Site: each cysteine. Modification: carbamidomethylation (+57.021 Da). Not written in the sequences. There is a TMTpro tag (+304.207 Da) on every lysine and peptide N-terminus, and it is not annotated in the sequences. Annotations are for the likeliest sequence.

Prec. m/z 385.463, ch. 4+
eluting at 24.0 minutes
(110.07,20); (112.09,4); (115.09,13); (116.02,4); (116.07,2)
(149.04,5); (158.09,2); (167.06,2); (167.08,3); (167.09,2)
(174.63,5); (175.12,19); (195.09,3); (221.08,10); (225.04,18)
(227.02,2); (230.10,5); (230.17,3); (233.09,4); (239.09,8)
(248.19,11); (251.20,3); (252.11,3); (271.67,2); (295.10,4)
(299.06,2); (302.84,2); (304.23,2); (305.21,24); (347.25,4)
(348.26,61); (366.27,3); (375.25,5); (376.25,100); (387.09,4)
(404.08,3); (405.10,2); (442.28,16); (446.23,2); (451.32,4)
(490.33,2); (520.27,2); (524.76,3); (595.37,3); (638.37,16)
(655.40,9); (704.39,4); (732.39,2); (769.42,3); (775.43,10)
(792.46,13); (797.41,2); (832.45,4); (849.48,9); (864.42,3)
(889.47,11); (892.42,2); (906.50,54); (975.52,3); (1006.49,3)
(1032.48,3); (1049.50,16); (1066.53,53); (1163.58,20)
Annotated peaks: 175.12 [y1 +R], 442.28 [y4 +PGI], 655.40 [y6 +GR], 792.46 [y7 +H], 849.48 [y8 +G], 906.50 [y9 +G], 302.84 [y9(3+)], 1066.53 [y10 +C], 1163.58 [y11 +P], 376.25 [b1 +A], 158.09 [y1-17], 638.37 [y6-17], 775.43 [y7-17], 832.45 [y8-17], 889.47 [y9-17], 1049.50 [y10-17], 348.26 [a1], 167.09 [internal GH-28], 195.09 [internal GH], 252.11 [internal GGH], 110.07 [imm H], 112.09 [imm R-17], 305.21 [cleaved tag]
Putative IDs: {"APCGGHGRPGIR": "confident"}
PTMs: only the fixed ones | Elemental formula: C58[13C]7H108N22[15N]2O17S | Intensity explained: 73% | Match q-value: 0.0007 | Protein match: Hyaluronan and proteoglycan link protein 2 (Hapln2, Q9ESM2) | Protein's organism: Rattus norvegicus | Precursor neutral mass: 1537.823 Da

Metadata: The analysed material came from Rattus norvegicus. Proteolysis: trypsin. Spectrometer: Q Exactive HF.